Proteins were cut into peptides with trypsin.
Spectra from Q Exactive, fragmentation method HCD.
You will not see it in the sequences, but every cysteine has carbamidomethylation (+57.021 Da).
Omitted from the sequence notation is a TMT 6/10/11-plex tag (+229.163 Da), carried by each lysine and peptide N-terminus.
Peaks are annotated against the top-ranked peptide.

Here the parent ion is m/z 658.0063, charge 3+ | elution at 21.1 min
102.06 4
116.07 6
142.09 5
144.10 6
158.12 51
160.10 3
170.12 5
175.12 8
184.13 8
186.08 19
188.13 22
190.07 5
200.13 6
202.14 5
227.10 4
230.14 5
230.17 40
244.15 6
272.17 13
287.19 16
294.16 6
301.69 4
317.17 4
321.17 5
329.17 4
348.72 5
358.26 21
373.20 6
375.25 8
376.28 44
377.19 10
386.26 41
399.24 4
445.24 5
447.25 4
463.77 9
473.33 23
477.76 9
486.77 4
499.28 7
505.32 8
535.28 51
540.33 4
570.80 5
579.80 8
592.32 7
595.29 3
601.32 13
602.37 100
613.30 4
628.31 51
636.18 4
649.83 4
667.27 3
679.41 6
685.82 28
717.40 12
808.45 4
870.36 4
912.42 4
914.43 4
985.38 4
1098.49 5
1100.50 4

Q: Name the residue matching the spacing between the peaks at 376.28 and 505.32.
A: The observed gap, 129.04, agrees with the residue mass of glutamate (E), 129.04.

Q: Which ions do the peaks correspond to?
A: 602.37 (y3), 535.28 (b8^2), 628.31 (b10^2), 376.28 (y1), 386.26 (b2), 230.17 (intact tag), 685.82 (b11^2), 358.26 (a2), 287.19 (b1), 717.40 (y4), 477.76 (b7^2), 505.32 (y2), 679.41 (b5-NH3), 244.15 (y2-H2O^2), 348.72 (b5^2), 570.80 (b9^2), 301.69 (y3^2), 227.10 (int(PE)), 808.45 (b6-NH3), 102.06 (immonium E), 540.33 (b4)

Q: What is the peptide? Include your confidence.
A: GVPGREEDADDPEK (confidence 99%)

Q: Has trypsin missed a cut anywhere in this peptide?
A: 1, C-terminal to R5.

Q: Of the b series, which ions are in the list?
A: b1, b2, b4, b5, b7, b8, b9, b10 and b11.

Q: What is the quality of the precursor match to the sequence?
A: Using the theoretical m/z of 658.0056, one obtains an error of +1.0 ppm.